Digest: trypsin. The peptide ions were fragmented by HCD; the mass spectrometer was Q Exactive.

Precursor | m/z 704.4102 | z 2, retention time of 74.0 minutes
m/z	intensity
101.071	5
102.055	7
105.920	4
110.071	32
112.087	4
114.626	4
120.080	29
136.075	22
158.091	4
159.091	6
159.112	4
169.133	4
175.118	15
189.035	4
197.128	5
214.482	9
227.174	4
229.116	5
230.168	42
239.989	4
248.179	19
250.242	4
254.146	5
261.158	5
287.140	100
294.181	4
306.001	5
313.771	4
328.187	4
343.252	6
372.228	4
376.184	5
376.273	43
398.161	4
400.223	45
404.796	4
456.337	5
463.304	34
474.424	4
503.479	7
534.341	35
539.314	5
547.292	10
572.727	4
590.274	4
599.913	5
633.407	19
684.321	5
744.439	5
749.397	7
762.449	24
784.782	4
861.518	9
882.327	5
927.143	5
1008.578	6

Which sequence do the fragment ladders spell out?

The precursor, m/z 704.4102 with charge state 2+, has neutral mass 1406.806 Da.

The y series goes from the C-terminus, and its starting value is water plus a proton (19.018):
y1 376.273: +357.255 = K(+229.16)
y2 463.304: +87.031 = S
y3 534.341: +71.037 = A
y4 633.407: +99.066 = V
y5 762.449: +129.042 = E
y6 861.518: +99.069 = V
y7 1008.578: +147.060 = F
From the final y ion to the whole peptide (MH+): 399.24 = a gap, left open

The b-ion series, read from the N-terminus, with a start of 1.007 (one proton):
b(n) 287.140: +286.133 = a gap, left open
b(n) 400.223: +113.083 = L/I
b(n) 547.292: +147.069 = F

What the steps support is {286.133}LFVEVASK[TMT6plex]; they leave the rest open. L stands for leucine or isoleucine, which have the same mass.

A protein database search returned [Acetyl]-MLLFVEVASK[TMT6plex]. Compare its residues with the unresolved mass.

286.133 = [Acetyl]-ML (calculated 286.135)
Its calculated mass is 1406.805 Da, and the precursor gives 1406.806.

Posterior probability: 0.99
Peak annotations: 102.06 Imm-E | 120.08 Imm-F | 227.17 int(LL) | 229.12 int(VE) | 230.17 intact tag | 261.16 int(LF) | 287.14 b2 | 328.19 int(VEV) | 372.23 a3 | 376.18 int(FVE) | 376.27 y1 | 400.22 b3 | 463.30 y2 | 534.34 y3 | 547.29 b4 | 633.41 y4 | 744.44 y5-H2O | 762.45 y5 | 861.52 y6 | 1008.58 y7